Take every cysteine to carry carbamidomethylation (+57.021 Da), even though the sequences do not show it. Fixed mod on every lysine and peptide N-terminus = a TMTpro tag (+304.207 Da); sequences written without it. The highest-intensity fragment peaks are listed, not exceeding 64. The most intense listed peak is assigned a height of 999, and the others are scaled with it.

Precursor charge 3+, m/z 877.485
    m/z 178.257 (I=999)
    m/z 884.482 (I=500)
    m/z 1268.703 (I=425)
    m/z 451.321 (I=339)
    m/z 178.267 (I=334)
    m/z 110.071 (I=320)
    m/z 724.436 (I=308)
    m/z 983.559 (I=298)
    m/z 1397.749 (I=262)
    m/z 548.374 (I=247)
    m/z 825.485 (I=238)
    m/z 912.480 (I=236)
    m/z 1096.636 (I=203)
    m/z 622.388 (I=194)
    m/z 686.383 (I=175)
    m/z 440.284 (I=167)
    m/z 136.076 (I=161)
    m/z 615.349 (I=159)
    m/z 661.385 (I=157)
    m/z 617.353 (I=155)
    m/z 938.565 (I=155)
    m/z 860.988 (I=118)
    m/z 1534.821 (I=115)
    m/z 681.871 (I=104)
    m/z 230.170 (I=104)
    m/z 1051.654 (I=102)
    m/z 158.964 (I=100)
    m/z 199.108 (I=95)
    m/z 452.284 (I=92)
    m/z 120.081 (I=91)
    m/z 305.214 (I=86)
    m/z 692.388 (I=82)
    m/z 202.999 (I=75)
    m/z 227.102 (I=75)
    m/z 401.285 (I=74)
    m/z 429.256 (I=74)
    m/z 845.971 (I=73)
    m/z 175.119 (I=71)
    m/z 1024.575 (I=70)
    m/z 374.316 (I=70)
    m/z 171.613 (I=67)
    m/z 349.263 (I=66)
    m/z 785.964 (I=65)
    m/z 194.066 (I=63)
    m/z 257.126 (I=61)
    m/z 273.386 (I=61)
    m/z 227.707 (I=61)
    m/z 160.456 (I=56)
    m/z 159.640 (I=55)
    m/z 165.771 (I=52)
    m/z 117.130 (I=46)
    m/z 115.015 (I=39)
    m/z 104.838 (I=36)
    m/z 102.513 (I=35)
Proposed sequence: AFVFDVLHEGCLITPPELLR
Conf.: very high, 98%
Calculated mass: 2629.4263 Da
Share of listed intensity explained: 46%
Cleavages seen: 12 of 19
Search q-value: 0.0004
Measured neutral mass: 2629.433 Da
Order not shown by the fragments: A1-V3, F4-D5, G10-C11, P15-E17
Peak annotations:
    m/z 178.257 (I=999) (?)
    m/z 884.482 (I=500) (b5+)
    m/z 1268.703 (I=425) (y11+)
    m/z 451.321 (I=339) (?)
    m/z 178.267 (I=334) (?)
    m/z 110.071 (I=320) (H immonium)
    m/z 724.436 (I=308) (y6+)
    m/z 983.559 (I=298) (b6+)
    m/z 1397.749 (I=262) (y12+)
    m/z 548.374 (I=247) (?)
    m/z 825.485 (I=238) (y7+)
    m/z 912.480 (I=236) (?)
    m/z 1096.636 (I=203) (b7+)
    m/z 622.388 (I=194) (b3+)
    m/z 686.383 (I=175) (?)
    m/z 440.284 (I=167) (?)
    m/z 136.076 (I=161) (?)
    m/z 615.349 (I=159) (?)
    m/z 661.385 (I=157) (?)
    m/z 617.353 (I=155) (b8++)
    m/z 938.565 (I=155) (y8+)
    m/z 860.988 (I=118) (?)
    m/z 1534.821 (I=115) (y13+)
    m/z 681.871 (I=104) (b9++)
    m/z 230.170 (I=104) (?)
    m/z 1051.654 (I=102) (y9+)
    m/z 158.964 (I=100) (?)
    m/z 199.108 (I=95) (internal-TP)
    m/z 452.284 (I=92) (?)
    m/z 120.081 (I=91) (F immonium)
    m/z 305.214 (I=86) (cleaved tag)
    m/z 692.388 (I=82) (?)
    m/z 202.999 (I=75) (?)
    m/z 227.102 (I=75) (internal-PE)
    m/z 401.285 (I=74) (y3+)
    m/z 429.256 (I=74) (?)
    m/z 845.971 (I=73) (?)
    m/z 175.119 (I=71) (y1+)
    m/z 1024.575 (I=70) (?)
    m/z 374.316 (I=70) (?)
    m/z 171.613 (I=67) (?)
    m/z 349.263 (I=66) (?)
    m/z 785.964 (I=65) (?)
    m/z 194.066 (I=63) (?)
    m/z 257.126 (I=61) (?)
    m/z 273.386 (I=61) (?)
    m/z 227.707 (I=61) (?)
    m/z 160.456 (I=56) (?)
    m/z 159.640 (I=55) (?)
    m/z 165.771 (I=52) (?)
    m/z 117.130 (I=46) (?)
    m/z 115.015 (I=39) (?)
    m/z 104.838 (I=36) (?)
    m/z 102.513 (I=35) (?)

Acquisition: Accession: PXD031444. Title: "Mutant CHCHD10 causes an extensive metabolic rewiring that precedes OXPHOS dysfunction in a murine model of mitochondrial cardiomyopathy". Sample: Mus musculus. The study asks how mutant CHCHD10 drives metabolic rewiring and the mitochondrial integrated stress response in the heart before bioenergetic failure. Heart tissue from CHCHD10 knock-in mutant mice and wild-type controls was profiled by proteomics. Digestion: trypsin. The instrument in this experiment was Orbitrap Fusion Lumos; ions were fragmented by HCD.